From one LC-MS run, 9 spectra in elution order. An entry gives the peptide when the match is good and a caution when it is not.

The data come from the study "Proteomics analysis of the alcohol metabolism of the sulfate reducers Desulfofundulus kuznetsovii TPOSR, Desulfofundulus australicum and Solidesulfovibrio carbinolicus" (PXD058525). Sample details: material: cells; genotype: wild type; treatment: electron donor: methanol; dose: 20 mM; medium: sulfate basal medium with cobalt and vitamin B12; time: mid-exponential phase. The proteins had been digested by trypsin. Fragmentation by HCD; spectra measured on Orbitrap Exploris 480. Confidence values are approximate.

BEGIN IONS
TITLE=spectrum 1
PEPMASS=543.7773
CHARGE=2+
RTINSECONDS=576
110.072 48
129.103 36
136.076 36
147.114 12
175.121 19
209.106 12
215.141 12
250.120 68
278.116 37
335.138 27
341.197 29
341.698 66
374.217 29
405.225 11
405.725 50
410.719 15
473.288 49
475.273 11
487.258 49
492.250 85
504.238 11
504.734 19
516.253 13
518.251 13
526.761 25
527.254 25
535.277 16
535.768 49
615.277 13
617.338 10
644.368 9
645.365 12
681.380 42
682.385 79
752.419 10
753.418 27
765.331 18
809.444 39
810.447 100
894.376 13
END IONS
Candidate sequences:
  NYGAHAVAAGR, near certain
Formula: C46H71N17O14; Backbone bonds with an ion: 6 of 10; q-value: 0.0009; Neutral mass: 1085.540 Da; Specificity: one end was not made by the enzyme
Ion assignments: 110.07 -> immonium H | 136.08 -> immonium Y | 175.12 -> y1+ | 250.12 -> a2+ | 278.12 -> b2+ | 335.14 -> b3+ | 341.20 -> y7++ | 374.22 -> y4+ | 405.23 -> y9++ | 473.29 -> y5+ | 681.38 -> y7+ | 752.42 -> y8+ | 809.44 -> y9+

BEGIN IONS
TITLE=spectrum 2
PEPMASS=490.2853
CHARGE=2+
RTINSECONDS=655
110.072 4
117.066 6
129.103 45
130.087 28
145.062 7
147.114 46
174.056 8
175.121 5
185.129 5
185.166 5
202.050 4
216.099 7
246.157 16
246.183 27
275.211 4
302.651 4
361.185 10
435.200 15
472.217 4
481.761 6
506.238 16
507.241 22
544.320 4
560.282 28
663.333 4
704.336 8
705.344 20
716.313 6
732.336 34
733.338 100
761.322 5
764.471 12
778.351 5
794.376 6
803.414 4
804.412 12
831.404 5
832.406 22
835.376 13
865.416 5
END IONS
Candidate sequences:
  TNFQTIKK, long shot
Neutral mass: 978.556 Da
Ion assignments: 129.10 -> y1-H2O+ | 130.09 -> y1-NH3+ | 147.11 -> y1+ | 216.10 -> b2+ | 275.21 -> y2+ | 764.47 -> y6+

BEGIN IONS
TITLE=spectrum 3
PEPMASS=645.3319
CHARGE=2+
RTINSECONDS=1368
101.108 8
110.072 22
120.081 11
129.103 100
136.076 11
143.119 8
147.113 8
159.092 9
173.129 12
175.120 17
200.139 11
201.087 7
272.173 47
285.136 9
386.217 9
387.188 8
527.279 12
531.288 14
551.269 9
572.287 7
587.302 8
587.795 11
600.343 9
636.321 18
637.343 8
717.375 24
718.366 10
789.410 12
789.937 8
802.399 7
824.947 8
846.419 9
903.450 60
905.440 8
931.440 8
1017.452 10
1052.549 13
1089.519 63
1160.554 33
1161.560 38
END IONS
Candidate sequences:
  KAWGEWTASRP at M+1, near certain
Formula: C59H85N17O16; Backbone bonds with an ion: 8 of 10; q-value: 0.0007; Neutral mass: 1288.649 Da (M+1 peak)
Ion assignments: 101.11 -> a1+ | 159.09 -> immonium W | 200.14 -> b2+ | 272.17 -> y2+ | 386.22 -> b3+ | 531.29 -> y5+ | 572.29 -> b5+ | 587.30 -> b10++ | 636.32 -> precursor-NH3++ | 717.38 -> y6+ | 846.42 -> y7+ | 903.45 -> y8+ | 1089.52 -> y9+ | 1160.55 -> y10+ | 1161.56 -> y10+ 13C

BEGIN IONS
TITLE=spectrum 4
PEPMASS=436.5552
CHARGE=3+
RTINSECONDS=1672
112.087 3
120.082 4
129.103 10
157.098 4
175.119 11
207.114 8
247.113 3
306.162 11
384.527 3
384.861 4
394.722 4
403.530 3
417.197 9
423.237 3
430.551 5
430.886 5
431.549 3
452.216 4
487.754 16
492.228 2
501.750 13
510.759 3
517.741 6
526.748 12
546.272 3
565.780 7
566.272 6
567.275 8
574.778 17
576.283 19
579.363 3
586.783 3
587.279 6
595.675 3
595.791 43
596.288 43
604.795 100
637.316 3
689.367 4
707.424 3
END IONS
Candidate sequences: none found
Neutral mass: 1306.644 Da

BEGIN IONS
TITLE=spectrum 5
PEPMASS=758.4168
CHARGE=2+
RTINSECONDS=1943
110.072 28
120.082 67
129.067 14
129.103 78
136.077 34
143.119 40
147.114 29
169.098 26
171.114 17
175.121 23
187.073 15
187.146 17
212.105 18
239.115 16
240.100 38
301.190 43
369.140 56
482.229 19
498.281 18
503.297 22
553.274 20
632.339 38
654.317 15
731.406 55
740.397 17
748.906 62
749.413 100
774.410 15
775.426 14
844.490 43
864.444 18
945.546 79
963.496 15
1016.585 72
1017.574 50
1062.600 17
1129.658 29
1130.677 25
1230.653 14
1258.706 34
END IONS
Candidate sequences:
  QQELATLVETAGVR at M+1, near certain
Formula: C64H111N19O23; Backbone bonds with an ion: 9 of 13; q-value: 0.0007; Neutral mass: 1514.819 Da (M+1 peak)
Ion assignments: 129.07 -> int(AG) | 175.12 -> y1+ | 239.12 -> b2-H2O+ | 240.10 -> b2-NH3+ | 369.14 -> b3-NH3+ | 482.23 -> b4-NH3+ | 503.30 -> y5+ | 632.34 -> y6+ | 654.32 -> b6-NH3+ | 731.41 -> y7+ | 748.91 -> precursor-H2O++ | 749.41 -> precursor-NH3++ | 844.49 -> y8+ | 945.55 -> y9+ | 1016.59 -> y10+ | 1129.66 -> y11+ | 1258.71 -> y12+

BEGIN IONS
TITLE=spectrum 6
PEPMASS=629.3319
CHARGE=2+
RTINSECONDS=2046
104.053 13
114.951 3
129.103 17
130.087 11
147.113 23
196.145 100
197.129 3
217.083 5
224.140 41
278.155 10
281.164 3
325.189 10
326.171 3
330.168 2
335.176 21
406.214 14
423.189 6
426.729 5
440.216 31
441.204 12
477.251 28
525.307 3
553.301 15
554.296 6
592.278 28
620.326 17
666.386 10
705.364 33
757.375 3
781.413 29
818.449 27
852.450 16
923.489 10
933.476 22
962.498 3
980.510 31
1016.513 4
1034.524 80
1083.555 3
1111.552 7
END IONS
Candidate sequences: no peptide assigned
Neutral mass: 1256.649 Da

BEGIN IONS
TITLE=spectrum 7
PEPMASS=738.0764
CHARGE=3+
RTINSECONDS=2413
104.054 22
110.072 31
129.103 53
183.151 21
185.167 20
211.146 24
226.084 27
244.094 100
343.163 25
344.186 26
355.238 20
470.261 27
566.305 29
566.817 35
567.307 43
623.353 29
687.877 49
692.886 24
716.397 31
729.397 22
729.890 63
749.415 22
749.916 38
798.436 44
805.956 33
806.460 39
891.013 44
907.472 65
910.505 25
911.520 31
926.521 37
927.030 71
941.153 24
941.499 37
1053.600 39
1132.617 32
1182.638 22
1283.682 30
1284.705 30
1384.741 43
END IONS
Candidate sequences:
  SSSVAGLLLTTEAAIAEKPEPK, near certain
Formula: C97H166N24O34; Backbone bonds with an ion: 11 of 21; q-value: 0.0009; Neutral mass: 2211.207 Da; Specificity: one end was not made by the enzyme
Ion assignments: 129.10 -> y1-H2O+ | 244.09 -> b3-H2O+ | 343.16 -> b4-H2O+ | 470.26 -> y4+ | 749.42 -> y14++ | 749.92 -> y14++ 13C | 798.44 -> y7+ | 805.96 -> y15++ | 806.46 -> y15++ 13C | 891.01 -> y17++ | 911.52 -> y8+ | 926.52 -> y18++ | 927.03 -> y18++ 13C | 1053.60 -> y10+ | 1182.64 -> y11+ | 1283.68 -> y12+ | 1384.74 -> y13+

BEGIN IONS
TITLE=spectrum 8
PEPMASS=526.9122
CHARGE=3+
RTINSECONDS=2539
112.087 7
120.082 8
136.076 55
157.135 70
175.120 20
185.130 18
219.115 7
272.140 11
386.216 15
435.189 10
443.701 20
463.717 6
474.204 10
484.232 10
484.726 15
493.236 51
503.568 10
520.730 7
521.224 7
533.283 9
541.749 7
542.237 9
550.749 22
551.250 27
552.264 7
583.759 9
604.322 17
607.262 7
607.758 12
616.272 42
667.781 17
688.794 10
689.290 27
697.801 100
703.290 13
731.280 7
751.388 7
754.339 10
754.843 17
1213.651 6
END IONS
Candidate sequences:
  ALYMDVPFAFPNR with a calcium ion in place of two protons (+37.947 Da) (unlocalised), very likely
Neutral mass: 1577.715 Da
Ion assignments: 112.09 -> immonium R-NH3 | 120.08 -> immonium F | 136.08 -> immonium Y | 157.14 -> a2+ | 175.12 -> y1+ | 185.13 -> b2+ | 219.12 -> int(FA) | 272.14 -> y2-NH3+ | 386.22 -> y3+ | 533.28 -> y4+ | 541.75 -> y9-H2O++ | 542.24 -> y9-NH3++ | 550.75 -> y9++ | 551.25 -> y9++ 13C | 604.32 -> y5+ | 607.26 -> y10-H2O++ | 607.76 -> y10-NH3++ | 616.27 -> y10++ | 688.79 -> y11-H2O++ | 689.29 -> y11-NH3++ | 697.80 -> y11++ | 731.28 -> b6+ | 751.39 -> y6+ | 754.34 -> y12++ | 754.84 -> y12++ 13C

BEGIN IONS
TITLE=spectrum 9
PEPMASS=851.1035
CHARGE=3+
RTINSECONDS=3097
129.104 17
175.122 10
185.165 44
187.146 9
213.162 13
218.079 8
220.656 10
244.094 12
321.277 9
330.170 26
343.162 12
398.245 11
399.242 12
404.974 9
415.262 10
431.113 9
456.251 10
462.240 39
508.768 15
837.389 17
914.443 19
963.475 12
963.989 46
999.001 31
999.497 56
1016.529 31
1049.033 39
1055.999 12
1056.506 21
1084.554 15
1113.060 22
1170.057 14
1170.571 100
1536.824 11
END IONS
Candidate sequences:
  VLDGAVAVFDAVAGVEPQTETVWR plus a sodium ion in place of a proton (+21.982 Da), site not determined, toss-up
Neutral mass: 2550.289 Da
Ion assignments: 175.12 -> y1+ | 185.17 -> a2+ | 213.16 -> b2+ | 244.09 -> int(DGA) | 330.17 -> int(ETV) | 456.25 -> b5+ | 508.77 -> y8++ | 963.48 -> y17++ | 999.00 -> y18++ | 999.50 -> y8-NH3+ | 1016.53 -> y8+